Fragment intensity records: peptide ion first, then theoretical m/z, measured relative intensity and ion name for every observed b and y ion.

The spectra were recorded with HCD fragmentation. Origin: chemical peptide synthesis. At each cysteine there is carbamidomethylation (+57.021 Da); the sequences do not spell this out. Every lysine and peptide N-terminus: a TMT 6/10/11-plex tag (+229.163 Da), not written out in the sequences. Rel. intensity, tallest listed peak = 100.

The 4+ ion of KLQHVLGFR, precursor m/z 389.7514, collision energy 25
175.119 4 y1
246.650 1 y4++
294.218 1 b1++
296.184 2 y5++
322.548 26 b4+++
350.760 5 b2++
355.571 11 b5+++
364.714 2 y6++
379.209 31 y3
393.266 2 b6+++
414.789 66 b3++
483.318 100 b4++
492.293 67 y4
532.853 7 b5++
591.361 12 y5
828.571 3 b3

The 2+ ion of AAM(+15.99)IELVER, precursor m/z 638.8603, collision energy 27
175.119 100 y1
301.207 30 b1
304.162 6 y2
372.244 16 b2
403.230 5 y3
516.314 44 y4
519.280 14 b3
632.364 9 b4
645.357 7 y5
758.441 10 y6
761.406 45 b5
874.491 27 b6
905.476 5 y7
973.559 21 b7
976.513 17 y8
1102.602 38 b8

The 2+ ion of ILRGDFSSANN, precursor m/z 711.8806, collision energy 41
133.061 32 y1
247.104 16 y2
343.254 43 b1
392.748 100 b5++
456.338 25 b2
466.282 5 b6++
509.798 15 b7++
553.314 43 b8++
588.832 16 b9++
612.439 9 b3
645.854 25 b10++
669.461 4 b4
784.488 37 b5
967.423 4 y9
1018.588 9 b7
1080.507 5 y10
1105.620 20 b8
1290.700 4 b10

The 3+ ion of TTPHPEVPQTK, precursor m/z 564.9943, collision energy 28
331.218 1 b1
333.692 18 b4++
351.721 58 y4++
376.276 5 y1
382.219 2 b5++
401.255 8 y5++
432.266 7 b2
446.740 80 b6++
477.323 12 y2
496.274 100 b7++
514.303 32 y7++
544.801 2 b8++
605.382 6 y3
608.830 2 b9++
666.377 39 b4
702.435 76 y4
801.503 7 y5
892.473 2 b6
991.541 5 b7
1027.599 2 y7

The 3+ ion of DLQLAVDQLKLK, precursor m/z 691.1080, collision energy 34
345.197 20 b1
376.276 48 y1
423.812 7 y3++
458.281 10 b2
480.355 8 y4++
489.360 16 y2
544.384 100 y5++
586.340 22 b3
601.897 9 y6++
651.431 9 y7++
686.950 18 y8++
699.424 15 b4
743.492 15 y9++
770.461 14 b5
791.982 15 b10++
807.521 11 y10++
846.618 8 y3
848.524 10 b11++
864.063 13 y11++
869.529 7 b6
984.556 28 b7
1087.760 2 y5
1112.615 2 b8
1202.787 2 y6

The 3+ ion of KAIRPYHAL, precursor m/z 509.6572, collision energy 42
132.102 59 y1
203.139 37 y2
294.218 29 b1++
329.736 46 b2++
340.198 39 y3
386.278 51 b3++
464.329 27 b4++
512.855 17 b5++
587.428 12 b1
594.387 100 b6++
600.314 10 y5
658.465 15 b2
662.916 44 b7++
771.549 20 b3
869.499 7 y7
940.536 22 y8